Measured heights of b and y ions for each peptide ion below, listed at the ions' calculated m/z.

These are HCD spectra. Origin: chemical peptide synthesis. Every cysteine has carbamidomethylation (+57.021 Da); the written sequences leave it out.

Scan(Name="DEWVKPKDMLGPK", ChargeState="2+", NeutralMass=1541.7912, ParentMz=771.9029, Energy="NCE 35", peak_list={147.113: (186, "y1"), 244.166: (210, "y2"), 245.077: (257, "b2"), 301.187: (281, "y3"), 414.271: (95, "y4"), 431.156: (477, "b3"), 443.247: (45, "y8^2"), 507.294: (146, "y9^2"), 530.225: (77, "b4"), 545.312: (152, "y5"), 556.828: (41, "y10^2"), 649.868: (99, "y11^2"), 660.339: (105, "y6"), 714.389: (47, "y12^2"), 788.433: (71, "y7"), 885.486: (999, "y8"), 1013.581: (348, "y9"), 1112.650: (102, "y10"), 1299.640: (21, "b11")})

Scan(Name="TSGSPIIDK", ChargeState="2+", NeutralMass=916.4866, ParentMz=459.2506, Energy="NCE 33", peak_list={147.113: (999, "y1"), 189.087: (373, "b2"), 262.140: (189, "y2"), 375.224: (341, "y3"), 488.308: (78, "y4"), 585.361: (426, "y5"), 672.393: (123, "y6"), 729.414: (474, "y7"), 816.446: (310, "y8")})

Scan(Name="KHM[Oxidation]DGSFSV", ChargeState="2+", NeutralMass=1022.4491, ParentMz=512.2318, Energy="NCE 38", peak_list={118.086: (627, "y1"), 205.118: (999, "y2"), 266.161: (215, "b2"), 293.126: (22, "b5^2"), 336.642: (101, "b6^2"), 352.187: (16, "y3"), 410.176: (51, "b7^2"), 453.692: (43, "b8^2"), 528.224: (88, "b4"), 585.245: (80, "b5"), 672.277: (331, "b6"), 819.345: (210, "b7"), 906.377: (66, "b8")})

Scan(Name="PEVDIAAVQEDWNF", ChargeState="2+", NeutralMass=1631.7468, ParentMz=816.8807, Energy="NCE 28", peak_list={166.086: (312, "y1"), 227.103: (266, "b2"), 280.129: (511, "y2"), 326.171: (450, "b3"), 441.198: (844, "b4"), 466.208: (74, "y3"), 554.282: (478, "b5"), 625.319: (468, "b6"), 696.356: (999, "b7"), 795.425: (622, "b8"), 838.337: (406, "y6"), 923.483: (171, "b9"), 937.405: (115, "y7"), 1052.526: (93, "b10"), 1167.553: (319, "b11")})

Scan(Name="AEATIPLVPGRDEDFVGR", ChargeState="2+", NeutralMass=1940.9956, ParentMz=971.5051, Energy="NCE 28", peak_list={175.119: (91, "y1"), 232.140: (29, "y2"), 272.124: (18, "b3"), 373.172: (160, "b4"), 478.277: (999, "y4"), 486.256: (79, "b5"), 574.278: (86, "y10^2"), 593.304: (119, "y5"), 623.812: (53, "y11^2"), 722.347: (287, "y6"), 728.881: (281, "y13^2"), 785.423: (89, "y14^2"), 835.947: (35, "y15^2"), 837.374: (22, "y7"), 871.465: (867, "y16^2"), 1147.549: (103, "y10"), 1220.663: (200, "b12"), 1349.706: (82, "b13"), 1456.754: (118, "y13"), 1464.733: (511, "b14")})

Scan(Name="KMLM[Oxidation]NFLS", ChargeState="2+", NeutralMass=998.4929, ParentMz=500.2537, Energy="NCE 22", peak_list={106.050: (253, "y1"), 219.134: (131, "y2"), 260.143: (12, "b2"), 317.656: (46, "b5^2"), 373.227: (25, "b3"), 391.190: (467, "b6^2"), 447.732: (97, "b7^2"), 480.245: (11, "y4"), 520.262: (46, "b4"), 627.281: (8, "y5"), 634.305: (252, "b5"), 740.365: (8, "y6"), 781.374: (999, "b6"), 894.458: (390, "b7")})

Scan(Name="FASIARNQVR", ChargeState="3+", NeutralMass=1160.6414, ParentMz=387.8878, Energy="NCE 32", peak_list={175.119: (350, "y1"), 219.113: (95, "b2"), 274.187: (26, "y2"), 306.145: (10, "b3"), 336.699: (15, "y5^2"), 372.217: (121, "y6^2"), 402.246: (30, "y3"), 428.759: (99, "y7^2"), 444.738: (2, "b8^2"), 472.275: (999, "y8^2"), 490.266: (16, "b5"), 507.794: (836, "y9^2"), 516.289: (94, "y4"), 672.390: (3, "y5"), 743.427: (9, "y6")})

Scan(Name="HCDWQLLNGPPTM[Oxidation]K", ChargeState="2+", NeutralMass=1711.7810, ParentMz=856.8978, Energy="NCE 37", peak_list={147.113: (221, "y1"), 294.148: (288, "y2"), 298.097: (999, "b2"), 413.124: (594, "b3"), 492.249: (218, "y4"), 562.751: (149, "b9^2"), 589.301: (426, "y5"), 599.203: (229, "b4"), 646.323: (300, "y6"), 727.262: (615, "b5"), 760.366: (78, "y7"), 840.346: (618, "b6"), 953.430: (232, "b7"), 1067.473: (76, "b8"), 1124.494: (252, "b9")})